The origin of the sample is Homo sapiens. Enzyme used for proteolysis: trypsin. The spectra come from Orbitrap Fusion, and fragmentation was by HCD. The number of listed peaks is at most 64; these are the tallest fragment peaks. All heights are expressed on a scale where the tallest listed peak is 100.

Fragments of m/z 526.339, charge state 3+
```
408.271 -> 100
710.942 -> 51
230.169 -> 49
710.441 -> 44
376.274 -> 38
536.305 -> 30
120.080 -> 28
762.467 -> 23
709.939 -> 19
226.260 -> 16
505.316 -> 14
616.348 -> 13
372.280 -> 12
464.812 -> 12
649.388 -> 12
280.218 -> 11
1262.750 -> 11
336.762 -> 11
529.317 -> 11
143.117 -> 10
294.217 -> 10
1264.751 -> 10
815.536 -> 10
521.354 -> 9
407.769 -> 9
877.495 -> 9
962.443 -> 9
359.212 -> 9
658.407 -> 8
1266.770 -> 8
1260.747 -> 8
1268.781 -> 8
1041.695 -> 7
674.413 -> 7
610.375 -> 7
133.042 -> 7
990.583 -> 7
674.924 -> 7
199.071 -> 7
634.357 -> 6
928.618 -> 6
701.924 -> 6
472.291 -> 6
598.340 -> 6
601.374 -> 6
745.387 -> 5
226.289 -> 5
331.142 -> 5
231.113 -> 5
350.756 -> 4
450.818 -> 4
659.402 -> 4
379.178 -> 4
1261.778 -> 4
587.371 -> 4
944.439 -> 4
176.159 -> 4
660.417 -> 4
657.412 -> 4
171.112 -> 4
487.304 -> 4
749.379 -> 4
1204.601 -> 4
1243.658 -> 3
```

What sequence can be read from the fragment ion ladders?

The precursor has m/z 526.339 and charge 3+, which gives a neutral mass of 1575.995 Da.

y series read C-terminus first; origin at water plus a proton (19.018):
y1 376.274: +357.256 = K(+229.16)
y2 536.305: +160.031 = C(+57.02)
y3 649.388: +113.083 = L/I
y4 762.467: +113.079 = L/I
y5 877.495: +115.028 = D
y6 990.583: +113.088 = L/I
Going from the last y ion to the whole peptide (MH+): 586.42 = K(+229.16) with the terminal +229.16

b ions, from the N-terminus, starting at a proton (1.007):
b 815.536: +814.529 = residues left unassigned
b 928.618: +113.082 = L/I
b 1041.695: +113.077 = L/I
Whole peptide (MH+, less water) minus the last b ion: 517.30 = a gap that could be C(+57.02) + K(+229.16)

The match is [TMT6plex]-K[TMT6plex]LDLLC[Carbamidomethyl]K[TMT6plex] (calculated mass 1575.999 Da). The ladders do not distinguish L from I.

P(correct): 99%
Assignments: y1 376.274, y2 536.305, y3 649.388, y4 762.467, y5 877.495, y6 990.583, b1^2 294.217, b2^2 350.756, b3 815.536, b3^2 408.271, b4 928.618, b4^2 464.812, b5 1041.695, b5^2 521.354, b6^2 601.374, imm C(cam) 133.042, tag ion 230.169